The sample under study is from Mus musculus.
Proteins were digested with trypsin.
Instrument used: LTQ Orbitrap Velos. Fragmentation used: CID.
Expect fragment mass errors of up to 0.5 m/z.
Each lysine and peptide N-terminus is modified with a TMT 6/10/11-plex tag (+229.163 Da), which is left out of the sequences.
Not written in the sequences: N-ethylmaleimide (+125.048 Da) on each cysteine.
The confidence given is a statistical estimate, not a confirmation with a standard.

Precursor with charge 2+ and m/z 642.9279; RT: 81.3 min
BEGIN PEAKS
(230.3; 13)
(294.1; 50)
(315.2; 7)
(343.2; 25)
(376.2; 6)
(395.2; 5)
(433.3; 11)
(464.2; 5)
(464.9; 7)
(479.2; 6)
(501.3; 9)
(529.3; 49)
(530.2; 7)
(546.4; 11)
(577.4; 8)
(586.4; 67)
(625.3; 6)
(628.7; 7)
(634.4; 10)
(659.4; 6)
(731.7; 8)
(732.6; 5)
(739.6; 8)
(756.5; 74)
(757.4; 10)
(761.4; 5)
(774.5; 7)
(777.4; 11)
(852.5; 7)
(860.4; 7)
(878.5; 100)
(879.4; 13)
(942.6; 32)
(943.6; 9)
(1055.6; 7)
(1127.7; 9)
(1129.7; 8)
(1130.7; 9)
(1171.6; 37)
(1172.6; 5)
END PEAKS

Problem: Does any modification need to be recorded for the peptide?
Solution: None.

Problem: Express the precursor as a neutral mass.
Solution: Evaluating 2 × (m/z − 1.00728) gives 1283.841 Da.

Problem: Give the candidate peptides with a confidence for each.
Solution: LWPLLGK (99%)

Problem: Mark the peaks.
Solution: 756.5 is y5+; 529.3 is b2+; 942.6 is y6+; 343.2 is b1+; 546.4 is y3+; 433.3 is y2+; 757.4 is y5+ iso1; 501.3 is a2+; 943.6 is y6+ iso1; 315.2 is a1+; 852.5 is b5+; 530.2 is b2+ iso1; 376.2 is y1+; 659.4 is y4+

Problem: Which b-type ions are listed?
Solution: b1, b2 and b5.

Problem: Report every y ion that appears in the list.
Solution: y1, y2, y3, y4, y5 and y6.